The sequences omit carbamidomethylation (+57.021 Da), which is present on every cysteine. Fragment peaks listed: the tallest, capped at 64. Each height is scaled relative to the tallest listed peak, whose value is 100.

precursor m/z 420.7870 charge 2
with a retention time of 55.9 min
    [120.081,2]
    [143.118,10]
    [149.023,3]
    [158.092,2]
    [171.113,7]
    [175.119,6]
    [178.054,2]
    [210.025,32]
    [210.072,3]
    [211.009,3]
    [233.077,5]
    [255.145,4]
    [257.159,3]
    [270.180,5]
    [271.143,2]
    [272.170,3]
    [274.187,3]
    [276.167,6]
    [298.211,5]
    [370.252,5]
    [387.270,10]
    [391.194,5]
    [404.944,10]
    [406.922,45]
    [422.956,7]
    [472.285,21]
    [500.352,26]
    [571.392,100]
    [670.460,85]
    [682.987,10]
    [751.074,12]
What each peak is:
175.119	y1
274.187	y2
387.270	y3
500.352	y4
571.392	y5
670.460	y6
171.113	b2
270.180	b3
158.092	y1-NH3
257.159	y2-NH3
143.118	a2
298.211	int. ALL
Assignment: GLVALLVR (about even, 55%); else AVVALLVR (about even, 40%)
The fragments do not clearly separate these candidates.

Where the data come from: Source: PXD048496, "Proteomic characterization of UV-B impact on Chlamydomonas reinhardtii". Biological source: Chlamydomonas reinhardtii. The sample: material: cells, membrane-enriched pellet; treatment: UV-B; time: 16 h; medium: High Salt Medium. Proteins were subjected to digestion with trypsin. MS instrument: Q Exactive HF.